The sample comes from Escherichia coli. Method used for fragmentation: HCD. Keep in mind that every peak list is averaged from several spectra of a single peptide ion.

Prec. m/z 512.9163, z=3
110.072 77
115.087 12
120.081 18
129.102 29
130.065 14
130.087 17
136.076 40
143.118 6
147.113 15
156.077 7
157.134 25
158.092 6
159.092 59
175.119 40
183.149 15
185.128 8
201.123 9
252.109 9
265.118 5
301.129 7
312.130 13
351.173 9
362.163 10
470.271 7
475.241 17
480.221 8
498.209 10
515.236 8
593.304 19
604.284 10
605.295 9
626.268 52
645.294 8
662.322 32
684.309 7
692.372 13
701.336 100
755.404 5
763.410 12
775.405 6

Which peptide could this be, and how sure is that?
SSHWQPLPEYHR
Confidence: 99%

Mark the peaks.
y5 = 701.336, immonium H = 110.072, immonium W = 159.092, b5 = 626.268, y1 = 175.119, immonium Y = 136.076, y3 = 475.241, b3 = 312.130, b4 = 498.209, y4 = 604.284, b6(2+) = 362.163, y5(2+) = 351.173, internal-YH = 301.129, y5-NH3 = 684.309, y1-NH3 = 158.092

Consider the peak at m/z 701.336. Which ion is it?
Peak m/z 701.336 -> y5: the last 5 residues (PEYHR), charge 1+.